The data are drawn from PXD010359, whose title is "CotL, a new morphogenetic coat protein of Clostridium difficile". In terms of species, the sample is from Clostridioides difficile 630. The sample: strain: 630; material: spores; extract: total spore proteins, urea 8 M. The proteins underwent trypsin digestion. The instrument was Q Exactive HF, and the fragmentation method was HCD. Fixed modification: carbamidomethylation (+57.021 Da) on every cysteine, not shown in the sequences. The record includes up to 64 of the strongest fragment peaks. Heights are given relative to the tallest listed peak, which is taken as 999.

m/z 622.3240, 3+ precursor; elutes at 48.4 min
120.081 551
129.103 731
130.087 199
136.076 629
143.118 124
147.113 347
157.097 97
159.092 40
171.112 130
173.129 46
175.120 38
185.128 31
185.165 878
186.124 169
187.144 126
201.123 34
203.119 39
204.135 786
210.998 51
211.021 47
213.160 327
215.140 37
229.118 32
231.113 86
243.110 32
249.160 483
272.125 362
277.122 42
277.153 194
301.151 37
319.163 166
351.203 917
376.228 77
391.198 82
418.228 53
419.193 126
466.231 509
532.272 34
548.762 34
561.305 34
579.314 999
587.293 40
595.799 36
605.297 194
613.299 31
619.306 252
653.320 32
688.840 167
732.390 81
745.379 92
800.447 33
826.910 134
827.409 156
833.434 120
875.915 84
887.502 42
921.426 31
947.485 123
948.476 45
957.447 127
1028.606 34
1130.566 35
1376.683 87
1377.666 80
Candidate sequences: {"VIYIADDKNTISNVDGK": "firm"}
Calculated monoisotopic mass: 1863.9578 Da; Mass error: -4.1 ppm; Intensity explained: 52%; Protein match: Spore coat protein (sipL, Q181G7); Organism: Clostridioides difficile; Cleavage: one end was not made by the enzyme
Fragment assignments: 129.103 (y_1-H2O) | 130.087 (y_1-NH3) | 136.076 (imm(Y)) | 147.113 (y_1) | 185.165 (a_2) | 186.124 (y_2-H2O) | 204.135 (y_2) | 213.160 (b_2) | 272.125 (VDG internal) | 301.151 (y_3-H2O) | 319.163 (y_3) | 376.228 (b_3) | 418.228 (y_4) | 532.272 (y_5) | 587.293 (y_11-NH3^2) | 595.799 (y_11^2) | 619.306 (y_6) | 653.320 (y_12^2) | 688.840 (y_13^2) | 732.390 (y_7) | 745.379 (y_14^2) | 826.910 (y_15^2) | 827.409 (y_15^2 M+1) | 833.434 (y_8) | 947.485 (y_9) | 1376.683 (y_13)